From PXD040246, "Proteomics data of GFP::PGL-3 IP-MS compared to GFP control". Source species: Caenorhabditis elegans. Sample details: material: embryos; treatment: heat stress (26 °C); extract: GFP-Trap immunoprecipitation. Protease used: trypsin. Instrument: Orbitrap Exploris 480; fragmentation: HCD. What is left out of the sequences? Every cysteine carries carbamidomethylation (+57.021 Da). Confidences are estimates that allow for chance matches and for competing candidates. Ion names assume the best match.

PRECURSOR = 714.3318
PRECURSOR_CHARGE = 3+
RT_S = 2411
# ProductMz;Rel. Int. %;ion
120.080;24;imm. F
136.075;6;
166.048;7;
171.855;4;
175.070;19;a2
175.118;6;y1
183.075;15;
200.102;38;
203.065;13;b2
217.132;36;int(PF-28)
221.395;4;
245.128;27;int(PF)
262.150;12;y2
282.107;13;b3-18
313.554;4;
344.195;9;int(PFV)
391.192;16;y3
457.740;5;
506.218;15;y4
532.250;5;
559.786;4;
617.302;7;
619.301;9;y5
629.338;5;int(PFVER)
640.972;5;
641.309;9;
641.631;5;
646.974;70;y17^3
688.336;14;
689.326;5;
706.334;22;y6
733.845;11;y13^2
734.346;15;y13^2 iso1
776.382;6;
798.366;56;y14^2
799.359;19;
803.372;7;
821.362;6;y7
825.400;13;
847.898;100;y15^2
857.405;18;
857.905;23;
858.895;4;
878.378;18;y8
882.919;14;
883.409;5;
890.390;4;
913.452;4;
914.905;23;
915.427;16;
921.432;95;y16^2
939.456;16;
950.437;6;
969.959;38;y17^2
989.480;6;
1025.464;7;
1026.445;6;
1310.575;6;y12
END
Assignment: DSPFVERPTSFGDSLDESR 99%
Modifications: none | Matched intensity: 66% | Bond coverage: 14 of 18 | Source protein: Apoptotic enhancer 1 protein (ape-1, Q9XVN3) | Location: 379-397 | Taxon: Caenorhabditis elegans | Measured neutral mass: 2139.974 Da